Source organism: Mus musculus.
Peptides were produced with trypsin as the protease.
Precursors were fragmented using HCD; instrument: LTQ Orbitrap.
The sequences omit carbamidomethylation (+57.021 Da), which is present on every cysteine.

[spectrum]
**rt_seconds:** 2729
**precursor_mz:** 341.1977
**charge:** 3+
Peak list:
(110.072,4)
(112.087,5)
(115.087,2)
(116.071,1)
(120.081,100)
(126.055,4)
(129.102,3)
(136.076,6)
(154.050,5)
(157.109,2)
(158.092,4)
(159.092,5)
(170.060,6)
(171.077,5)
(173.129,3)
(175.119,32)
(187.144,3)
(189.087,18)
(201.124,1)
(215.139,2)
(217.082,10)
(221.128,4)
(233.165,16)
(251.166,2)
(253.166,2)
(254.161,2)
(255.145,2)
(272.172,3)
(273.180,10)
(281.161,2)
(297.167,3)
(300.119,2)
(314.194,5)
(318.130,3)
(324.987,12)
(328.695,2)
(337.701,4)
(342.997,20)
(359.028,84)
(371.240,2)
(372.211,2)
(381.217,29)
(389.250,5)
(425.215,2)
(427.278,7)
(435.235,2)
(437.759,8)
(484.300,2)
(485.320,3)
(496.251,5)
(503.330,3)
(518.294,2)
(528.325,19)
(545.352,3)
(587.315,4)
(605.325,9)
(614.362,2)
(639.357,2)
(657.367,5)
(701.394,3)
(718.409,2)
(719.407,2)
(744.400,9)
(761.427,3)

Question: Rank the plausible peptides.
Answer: FISETLRR - 0.99

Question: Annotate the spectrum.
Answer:
112.087: immonium R-NH3
120.081: immonium F
157.109: y1-H2O
158.092: y1-NH3
173.129: int. IS-CO
175.119: y1
187.144: int. TL-CO
189.087: int. SE-CO
201.124: int. IS
215.139: int. TL
217.082: int. SE
233.165: a2
273.180: y4++
300.119: int. SET-H2O
314.194: y2-NH3
318.130: int. SET
328.695: y5-H2O++
337.701: y5++
371.240: int. TLR
372.211: y6-H2O++
381.217: y6++
427.278: y3-NH3
437.759: y7++
528.325: y4-NH3
545.352: y4
657.367: y5-NH3
744.400: y6-NH3
761.427: y6

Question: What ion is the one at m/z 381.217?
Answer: The peak at m/z 381.217 is the ion y6++, which here means the last 6 residues (SETLRR), charge 2+.

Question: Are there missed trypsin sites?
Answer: missed=1; after R7.

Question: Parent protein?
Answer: Plectin (Plec, Q9QXS1), residues 1481 to 1488.